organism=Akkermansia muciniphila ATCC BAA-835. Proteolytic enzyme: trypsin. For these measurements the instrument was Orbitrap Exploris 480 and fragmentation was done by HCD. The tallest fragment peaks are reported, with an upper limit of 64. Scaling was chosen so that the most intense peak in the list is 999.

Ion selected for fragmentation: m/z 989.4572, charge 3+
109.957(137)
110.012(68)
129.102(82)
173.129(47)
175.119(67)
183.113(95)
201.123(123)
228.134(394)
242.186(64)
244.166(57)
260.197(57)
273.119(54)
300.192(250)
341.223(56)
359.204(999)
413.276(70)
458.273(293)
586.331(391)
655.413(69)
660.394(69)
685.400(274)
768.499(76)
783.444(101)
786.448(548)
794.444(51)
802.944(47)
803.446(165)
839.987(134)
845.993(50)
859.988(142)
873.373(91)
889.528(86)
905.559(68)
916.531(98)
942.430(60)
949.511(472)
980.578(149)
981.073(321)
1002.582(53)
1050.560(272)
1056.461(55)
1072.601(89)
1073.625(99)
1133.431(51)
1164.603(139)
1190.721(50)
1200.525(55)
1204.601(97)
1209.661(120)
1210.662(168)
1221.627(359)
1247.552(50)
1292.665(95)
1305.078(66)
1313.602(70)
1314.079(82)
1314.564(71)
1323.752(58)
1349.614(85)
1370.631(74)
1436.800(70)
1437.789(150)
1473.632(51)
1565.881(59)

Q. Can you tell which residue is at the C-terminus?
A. R, that is, arginine.

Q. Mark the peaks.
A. y1 +R 175.119, y3 +PS 359.204, y4 +V 458.273, y5 +Q 586.331, y6 +V 685.400, y7 +T 786.448, y8 +Y 949.511, y9 +T 1050.560, y10 +N 1164.603, y11 +G 1221.627, y12 +A 1292.665, b3 +GAV 228.134, b4 +L 341.223, b9 942.430, b12 +NGS 1200.525, b15 +TGD 1473.632, b18++ +SNA 873.373, y11-NH3 1204.601, y24-NH3++ 1247.552, internal SNA 273.119

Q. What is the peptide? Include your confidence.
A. GAVLDSDFHNGSTGDSNAGNTYTVQVPSR (0.99)
Likely interfering peptide: SLVIKNLHANVQGTEILK (2+), giving b2 201.123, y2 260.197, b3 300.192, b4 413.276, b6 655.413, y6 660.394, b7 768.499, b8 905.559, y10 1072.601, y11 1209.661